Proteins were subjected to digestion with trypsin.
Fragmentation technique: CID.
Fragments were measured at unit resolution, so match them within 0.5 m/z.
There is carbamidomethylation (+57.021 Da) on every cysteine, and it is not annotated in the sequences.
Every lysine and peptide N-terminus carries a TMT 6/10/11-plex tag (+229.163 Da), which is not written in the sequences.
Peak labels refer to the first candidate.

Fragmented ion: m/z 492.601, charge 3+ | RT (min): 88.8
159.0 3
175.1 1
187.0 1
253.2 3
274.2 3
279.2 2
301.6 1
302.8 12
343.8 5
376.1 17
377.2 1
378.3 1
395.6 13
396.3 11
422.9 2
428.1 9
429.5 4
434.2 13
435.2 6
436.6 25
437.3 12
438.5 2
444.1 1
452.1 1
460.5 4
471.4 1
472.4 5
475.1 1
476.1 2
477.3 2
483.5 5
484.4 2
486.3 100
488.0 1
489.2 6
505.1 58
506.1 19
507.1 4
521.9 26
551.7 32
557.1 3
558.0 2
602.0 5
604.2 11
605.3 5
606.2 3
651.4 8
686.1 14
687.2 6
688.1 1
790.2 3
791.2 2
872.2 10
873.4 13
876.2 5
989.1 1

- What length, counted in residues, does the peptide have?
  10 residues long.

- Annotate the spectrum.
  y2 +VR = 274.2; y3 +C = 434.2; y4 +A = 505.1; y4++ = 253.2; y5 +V = 604.2; y5++ = 302.8; y6 +W = 790.2; y6++ = 395.6; b4 = 686.1; b5 +W = 872.2; b5++ = 436.6; b6++ +V = 486.3; b7++ +A = 521.9; b8++ +C = 602.0; b9++ +V = 651.4; b6-H2O++ = 477.3; b5-H2O++ or b5-NH3++ = 428.1; immonium W = 159.0; y4 isotope = 506.1; y5 isotope = 605.3; b4 isotope = 687.2; y6 isotope = 791.2

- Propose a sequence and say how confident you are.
  * DVLEWVACVR	0.99